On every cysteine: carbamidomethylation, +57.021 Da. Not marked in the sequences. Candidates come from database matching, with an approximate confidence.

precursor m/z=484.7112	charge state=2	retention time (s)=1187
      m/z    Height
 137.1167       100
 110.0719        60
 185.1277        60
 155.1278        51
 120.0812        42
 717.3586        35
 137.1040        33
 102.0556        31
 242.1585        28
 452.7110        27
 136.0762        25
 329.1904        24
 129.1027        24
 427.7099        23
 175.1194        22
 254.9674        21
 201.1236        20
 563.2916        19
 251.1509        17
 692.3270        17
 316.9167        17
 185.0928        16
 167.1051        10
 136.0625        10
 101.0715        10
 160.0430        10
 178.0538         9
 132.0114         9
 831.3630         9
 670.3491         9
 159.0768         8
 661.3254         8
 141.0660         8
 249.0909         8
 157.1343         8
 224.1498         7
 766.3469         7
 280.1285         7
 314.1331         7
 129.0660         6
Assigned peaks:
y1 +K[Label:13C(6)15N(2)]	155.1278
y2 +S	242.1585
y3 +S	329.1904
y5 +SF	563.2916
y6 +E	692.3270
y1-H2O	137.1167
y2-H2O	224.1498
a2	249.0909
parent-CH4SO²⁺	452.7110
E immonium	102.0556
F immonium	120.0812
Sequences that fit:
* M[Oxidation]EESFSSK[Label:13C(6)15N(2)]	0.99
Mods: oxidation on M1 and a heavy SILAC label on K8; Theoretical neutral mass: 967.4048 Da; Error: +3.1 ppm; Share of listed intensity explained: 41%; Backbone bonds with an ion: 5 of 7; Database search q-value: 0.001; Measured neutral mass: 967.408 Da

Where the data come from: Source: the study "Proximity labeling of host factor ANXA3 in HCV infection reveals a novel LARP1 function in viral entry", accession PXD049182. Sample conditions: organism: Homo sapiens; hepatitis C virus; strain: Huh7.5; material: cell lysate streptavidin pull-down; extract: biotinylated proteins, streptavidin enrichment, in-gel trypsin digest. Peptides were generated by digestion with trypsin. Spectra were recorded on Q Exactive using HCD fragmentation.